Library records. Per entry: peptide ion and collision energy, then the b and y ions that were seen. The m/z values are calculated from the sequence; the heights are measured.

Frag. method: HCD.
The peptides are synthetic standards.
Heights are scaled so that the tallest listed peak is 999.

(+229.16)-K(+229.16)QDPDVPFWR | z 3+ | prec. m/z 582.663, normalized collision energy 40
175.1190 180 y1
294.2177 40 b1^2
358.2470 50 b2^2
361.1983 30 y2
415.7604 999 b3^2
508.2667 20 y3
521.8003 470 b5^2
571.3345 130 b6^2
587.4281 10 b1
605.3195 130 y4
619.8609 40 b7^2
693.3951 30 b8^2
704.3879 380 y5
819.4148 10 y6
830.5136 30 b3
916.4676 240 y7
1042.5934 20 b5

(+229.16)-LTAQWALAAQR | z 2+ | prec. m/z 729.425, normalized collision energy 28
175.1190 400 y1
303.1775 50 y2
343.2543 999 b1
444.3019 240 b2
445.2518 100 y4
515.3391 160 b3
558.3358 70 y5
629.3729 270 y6
643.3976 260 b4
815.4523 140 y7
829.4769 140 b5
900.5141 230 b6
943.5108 140 y8
1013.5981 120 b7
1084.6353 150 b8
1115.5956 450 y10
1155.6724 100 b9
1283.7310 120 b10

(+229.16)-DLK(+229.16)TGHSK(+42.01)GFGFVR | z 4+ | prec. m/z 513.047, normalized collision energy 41
175.1190 360 y1
274.1874 40 y2
345.1971 190 b1
370.8939 50 b6^3
399.9046 50 b7^3
408.2732 130 b3^2
421.2558 60 y3
456.6064 40 b8^3
458.2812 60 b2
458.7970 170 b4^2
475.6136 170 b9^3
478.2773 370 y4
487.3078 999 b5^2
555.8372 310 b6^2
599.3532 250 b7^2
625.3456 180 y5
625.6891 40 b13^3
682.3671 939 y6
712.9167 70 b9^2
852.4727 220 y7
939.5047 230 y8